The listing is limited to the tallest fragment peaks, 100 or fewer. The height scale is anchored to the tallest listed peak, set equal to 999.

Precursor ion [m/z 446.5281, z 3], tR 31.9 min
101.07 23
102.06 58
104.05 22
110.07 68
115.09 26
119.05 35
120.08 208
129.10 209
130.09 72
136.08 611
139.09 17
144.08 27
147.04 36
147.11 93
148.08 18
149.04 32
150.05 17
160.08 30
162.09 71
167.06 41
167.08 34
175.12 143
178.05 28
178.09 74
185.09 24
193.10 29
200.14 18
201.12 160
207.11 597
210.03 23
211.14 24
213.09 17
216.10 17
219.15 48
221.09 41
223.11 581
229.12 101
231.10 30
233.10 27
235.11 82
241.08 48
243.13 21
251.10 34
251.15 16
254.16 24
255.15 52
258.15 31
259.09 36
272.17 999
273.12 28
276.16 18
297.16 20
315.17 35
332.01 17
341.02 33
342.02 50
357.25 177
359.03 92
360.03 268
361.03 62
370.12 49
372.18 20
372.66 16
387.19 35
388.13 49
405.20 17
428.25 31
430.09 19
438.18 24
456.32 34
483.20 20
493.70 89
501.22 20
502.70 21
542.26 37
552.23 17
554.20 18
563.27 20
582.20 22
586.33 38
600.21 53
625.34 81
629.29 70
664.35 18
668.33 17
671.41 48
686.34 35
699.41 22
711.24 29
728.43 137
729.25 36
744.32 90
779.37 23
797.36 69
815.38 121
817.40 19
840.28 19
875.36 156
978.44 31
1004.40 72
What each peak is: 147.11 y1 +K, 276.16 y2 +E, 405.20 y3 +E, 542.26 y4 +H, 629.29 y5 +S, 744.32 y6 +D, 372.66 y6^2+, 875.36 y7 +M, 438.18 y7^2+, 1004.40 y8 +E, 502.70 y8^2+, 552.23 y9^2+ +V, 235.11 b2 +SF, 129.10 y1-H2O, 130.09 y1-NH3, 258.15 y2-H2O, 387.19 y3-H2O, 493.70 y8-H2O^2+, 207.11 a2, 102.06 Imm-E, 104.05 Imm-M, 110.07 Imm-H, 120.08 Imm-F
Assignment: SFVEMDSHEEK 99%
Elemental formula: C56H84N14O22S; Explained intensity: 28%; Cleavages seen: 9 of 10; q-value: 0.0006; Precursor neutral mass: 1336.562 Da; Order taken from the database: S1-F2

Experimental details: The peptides result from digestion with trypsin. Note that the data were acquired on Q Exactive with HCD fragmentation.